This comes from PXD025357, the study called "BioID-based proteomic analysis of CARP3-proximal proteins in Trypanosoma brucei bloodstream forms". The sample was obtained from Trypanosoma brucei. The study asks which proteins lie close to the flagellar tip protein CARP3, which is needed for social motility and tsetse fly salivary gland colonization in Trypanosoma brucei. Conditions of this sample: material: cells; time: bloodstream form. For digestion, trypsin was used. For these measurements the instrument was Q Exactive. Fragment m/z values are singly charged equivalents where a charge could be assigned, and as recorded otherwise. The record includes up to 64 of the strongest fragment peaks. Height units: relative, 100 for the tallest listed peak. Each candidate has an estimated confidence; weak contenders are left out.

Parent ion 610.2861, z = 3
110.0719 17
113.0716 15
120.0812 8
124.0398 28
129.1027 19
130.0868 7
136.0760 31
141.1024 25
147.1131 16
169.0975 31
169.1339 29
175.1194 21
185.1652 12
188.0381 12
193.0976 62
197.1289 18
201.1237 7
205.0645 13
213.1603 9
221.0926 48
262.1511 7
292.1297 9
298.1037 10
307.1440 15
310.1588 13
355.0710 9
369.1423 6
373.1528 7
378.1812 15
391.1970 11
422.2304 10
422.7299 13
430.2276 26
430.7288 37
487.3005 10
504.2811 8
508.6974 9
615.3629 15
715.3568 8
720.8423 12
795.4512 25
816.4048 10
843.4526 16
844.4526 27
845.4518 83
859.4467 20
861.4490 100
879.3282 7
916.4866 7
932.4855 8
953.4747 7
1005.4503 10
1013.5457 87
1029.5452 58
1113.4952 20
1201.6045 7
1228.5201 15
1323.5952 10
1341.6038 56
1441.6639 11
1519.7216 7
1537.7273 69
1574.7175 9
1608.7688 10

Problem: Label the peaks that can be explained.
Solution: [(147.1131, "y1 +K"), (307.1440, "y2 +C[+57.0215]"), (378.1812, "y3 +A"), (715.3568, "y6 +SHI"), (816.4048, "y7 +T"), (1113.4952, "y9 +C[+57.0215]H"), (1228.5201, "y10 +D"), (1341.6038, "y11 +L"), (720.8423, "y12++ +V"), (1537.7273, "y13 +P"), (1608.7688, "y14 +A"), (221.0926, "b2 +GY"), (292.1297, "b3 +A"), (129.1027, "y1-H2O"), (130.0868, "y1-NH3"), (1323.5952, "y11-H2O"), (1519.7216, "y13-H2O"), (193.0976, "a2"), (110.0719, "immonium H"), (136.0760, "immonium Y")]

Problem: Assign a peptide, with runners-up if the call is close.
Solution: GYAPVLDC[+57.0215]HTSHIAC[+57.0215]K
Estimated confidence: 99%

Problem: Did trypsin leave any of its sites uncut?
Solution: No.

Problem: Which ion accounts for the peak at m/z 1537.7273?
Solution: You are looking at y13 at m/z 1537.7273, which corresponds to the last 13 residues (PVLDCHTSHIACK), charge 1+.

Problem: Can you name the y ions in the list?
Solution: y1, y2, y3, y6, y7, y9, y10, y11, y12, y13 and y14.

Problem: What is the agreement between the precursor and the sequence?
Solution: The calculated m/z is 610.2872, so the error is -1.7 ppm.